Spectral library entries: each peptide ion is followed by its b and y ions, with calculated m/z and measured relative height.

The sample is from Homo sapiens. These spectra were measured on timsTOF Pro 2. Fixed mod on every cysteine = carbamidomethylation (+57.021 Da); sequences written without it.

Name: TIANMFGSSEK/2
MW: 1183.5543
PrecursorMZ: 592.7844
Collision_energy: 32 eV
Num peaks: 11
215.139 20 b2
286.176 40 b3
363.187 54 y3
400.219 18 b4
450.219 54 y4
507.241 71 y5
531.260 20 b5
654.309 100 y6
785.350 39 y7
899.393 23 y8
970.430 98 y9

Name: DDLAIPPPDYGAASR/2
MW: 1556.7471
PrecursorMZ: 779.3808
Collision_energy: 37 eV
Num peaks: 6
344.145 82 b3
415.182 100 b4
528.266 79 b5
624.310 39 y6
933.442 28 y9
1030.495 68 y10

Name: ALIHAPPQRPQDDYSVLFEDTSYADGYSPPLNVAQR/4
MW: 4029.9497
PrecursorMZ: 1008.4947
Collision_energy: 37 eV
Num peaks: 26
374.215 15 y3
447.761 100 y8^2+
473.283 28 y4
491.277 33 y9^2+
492.791 29 b9^2+
506.309 16 b5
587.326 6 y5
601.320 33 y11^2+
658.833 26 y12^2+
662.860 26 b12^2+
694.352 17 y13^2+
700.410 14 y6
720.373 33 b13^2+
797.463 8 y7
801.905 33 b14^2+
845.421 13 b15^2+
894.516 27 y8
894.955 6 b16^2+
951.497 33 b17^2+
981.548 7 y9
1025.031 22 b18^2+
1147.066 14 b20^2+
1201.632 27 y11
1241.106 25 b22^2+
1316.659 24 y12
1444.180 6 b26^2+

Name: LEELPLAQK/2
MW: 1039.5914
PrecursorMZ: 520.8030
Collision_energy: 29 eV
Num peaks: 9
243.134 40 b2
275.171 68 y2
346.208 38 y3
372.177 100 b3
556.345 90 y5
669.429 40 y6
695.397 37 b6
798.472 40 y7
927.515 65 y8

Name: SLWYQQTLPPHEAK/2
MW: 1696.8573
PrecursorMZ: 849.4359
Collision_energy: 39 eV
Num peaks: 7
347.193 25 y3
387.203 100 b3
484.251 47 y4
678.325 89 b5
678.357 87 y6
892.489 45 y8
1020.547 58 y9

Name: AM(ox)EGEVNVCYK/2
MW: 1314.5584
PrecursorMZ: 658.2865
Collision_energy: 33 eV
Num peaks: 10
310.176 67 y2
348.122 75 b3
470.207 100 y3
534.186 49 b5
569.275 84 y4
633.255 22 b6
683.318 25 y5
782.387 84 y6
968.451 24 y8
1097.493 41 y9

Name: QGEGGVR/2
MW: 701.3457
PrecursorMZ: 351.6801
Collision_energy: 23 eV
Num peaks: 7
274.187 54 y2
315.130 40 b3
331.209 59 y3
388.230 100 y4
429.173 24 b5
517.273 85 y5
574.294 60 y6

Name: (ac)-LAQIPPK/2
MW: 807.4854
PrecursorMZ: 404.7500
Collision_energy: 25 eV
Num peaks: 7
244.166 42 y2
341.218 100 y3
355.198 30 b3
454.302 42 y4
468.282 44 b4
565.334 12 b5
662.387 21 b6